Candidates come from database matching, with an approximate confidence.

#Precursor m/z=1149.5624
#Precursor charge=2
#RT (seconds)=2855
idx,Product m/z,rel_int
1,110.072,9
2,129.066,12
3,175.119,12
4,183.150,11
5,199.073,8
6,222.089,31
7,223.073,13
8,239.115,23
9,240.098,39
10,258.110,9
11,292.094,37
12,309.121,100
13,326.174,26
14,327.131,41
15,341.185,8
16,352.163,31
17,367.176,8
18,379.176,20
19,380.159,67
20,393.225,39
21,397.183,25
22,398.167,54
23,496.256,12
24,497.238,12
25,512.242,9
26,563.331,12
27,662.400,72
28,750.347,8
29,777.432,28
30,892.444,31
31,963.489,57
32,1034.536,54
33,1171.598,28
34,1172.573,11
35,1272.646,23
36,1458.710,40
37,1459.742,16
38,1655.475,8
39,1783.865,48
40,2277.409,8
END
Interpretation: QQSAVPLDGETHAGEDVAVFAR picked at isotope +1 (confidence 85%)
Modified residues: none
Backbone bonds with an ion: 11 of 21
Protein: Alkaline phosphatase, germ cell type (ALPG, P10696)
Residues: 440-461
Organism: Homo sapiens
Stretches of unproven order: Q1-V5, P6-D8, G9-E10, G14-E15, A18-V19, F20-A21
Peak identities:
662.40  y6
963.49  y9
398.17  b4-NH3
1034.54  y10
1783.87  y17
327.13  b3-NH3
1458.71  y14
393.23  y3
240.10  b2-NH3
892.44  y17²⁺
777.43  y7
1171.60  y11
326.17  int(PLD)
397.18  b4-H2O
1272.65  y12
239.12  b2-H2O
563.33  y5
175.12  y1
129.07  int(AG)
496.26  b5-H2O
497.24  b5-NH3
110.07  immonium H
258.11  int(AGE)
367.18  int(THAG)

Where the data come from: Material from Homo sapiens was analysed. Protease used: trypsin. The spectra were recorded with HCD fragmentation.